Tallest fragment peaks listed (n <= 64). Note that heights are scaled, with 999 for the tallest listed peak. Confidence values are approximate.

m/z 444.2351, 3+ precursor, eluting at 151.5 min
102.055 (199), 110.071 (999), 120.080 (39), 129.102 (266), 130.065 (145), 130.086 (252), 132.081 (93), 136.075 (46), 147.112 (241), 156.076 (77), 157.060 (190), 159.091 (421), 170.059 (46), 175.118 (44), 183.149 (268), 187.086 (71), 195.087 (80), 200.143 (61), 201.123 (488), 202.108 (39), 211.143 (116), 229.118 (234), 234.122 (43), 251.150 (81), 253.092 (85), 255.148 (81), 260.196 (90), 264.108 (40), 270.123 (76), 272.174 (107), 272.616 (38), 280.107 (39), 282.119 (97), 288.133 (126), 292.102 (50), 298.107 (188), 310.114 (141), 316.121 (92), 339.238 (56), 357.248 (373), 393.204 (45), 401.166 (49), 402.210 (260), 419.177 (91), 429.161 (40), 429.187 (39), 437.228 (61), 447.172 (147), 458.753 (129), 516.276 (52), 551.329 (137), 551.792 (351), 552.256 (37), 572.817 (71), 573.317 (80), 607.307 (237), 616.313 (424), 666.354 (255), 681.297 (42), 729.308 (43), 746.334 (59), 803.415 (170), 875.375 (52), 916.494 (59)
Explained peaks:
147.112 → y1
260.196 → y2
357.248 → y3
551.329 → y5
666.354 → y6
803.415 → y7
402.210 → y7^2+
916.494 → y8
458.753 → y8^2+
551.792 → y9^2+
616.313 → y10^2+
229.118 → b2
129.102 → y1-H2O
130.086 → y1-NH3
339.238 → y3-H2O
607.307 → y10-H2O^2+
201.123 → a2
183.149 → internal PL-CO
195.087 → internal GH
211.143 → internal PL
251.150 → internal LH
253.092 → internal HN[Deamidated]
310.114 → internal HN[Deamidated]G
437.228 → internal WLH
447.172 → internal HN[Deamidated]GH
552.256 → internal WLHN[Deamidated]
102.055 → imm. E
110.071 → imm. H
159.091 → imm. W
Leading candidate: VEWLHN[Deamidated]GHPLK
Probability correct: 99%
PTMs: deamidation on N6
Molecular formula: C62H91N17O16
Calculated monoisotopic mass: 1329.6830 Da
Precursor error: +0.4 ppm
Intensity explained: 73%
Protein match: Prion-like-, putative (Bma-ketn-1, A0A4E9FQM8)
Protein positions: 1836-1846
Order not shown by the fragments: G7-H8

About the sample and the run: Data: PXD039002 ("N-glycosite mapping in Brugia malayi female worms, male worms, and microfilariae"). The specimen is from Brugia malayi. The peptides come from proteins digested with trypsin. Analysis was carried out on Q Exactive.